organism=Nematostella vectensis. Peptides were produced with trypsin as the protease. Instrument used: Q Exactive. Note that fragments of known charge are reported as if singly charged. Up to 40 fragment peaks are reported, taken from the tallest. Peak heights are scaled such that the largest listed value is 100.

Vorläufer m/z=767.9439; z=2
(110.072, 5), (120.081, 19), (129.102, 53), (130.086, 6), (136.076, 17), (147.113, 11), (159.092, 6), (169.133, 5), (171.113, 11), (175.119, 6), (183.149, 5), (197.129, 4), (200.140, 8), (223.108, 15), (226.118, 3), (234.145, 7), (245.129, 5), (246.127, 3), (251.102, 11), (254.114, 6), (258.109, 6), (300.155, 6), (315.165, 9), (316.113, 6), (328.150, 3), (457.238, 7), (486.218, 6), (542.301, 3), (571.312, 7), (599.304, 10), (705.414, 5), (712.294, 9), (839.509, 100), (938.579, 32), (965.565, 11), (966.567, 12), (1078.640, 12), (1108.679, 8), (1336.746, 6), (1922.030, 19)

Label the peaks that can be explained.
  120.081 Imm-F
  129.102 y1-H2O
  130.086 y1-NH3
  147.113 y1
  200.140 b2
  234.145 y2
  315.165 b3
  457.238 b5
  705.414 y7
  965.565 y9
  966.567 y9+i
  1078.640 y10

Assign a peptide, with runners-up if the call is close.
AKDAAIFLVTSLASK 99%

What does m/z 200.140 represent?
Peak m/z 200.140 -> b2: the first 2 residues (AK), charge 1+.

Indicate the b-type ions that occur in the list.
b2, b3 and b5.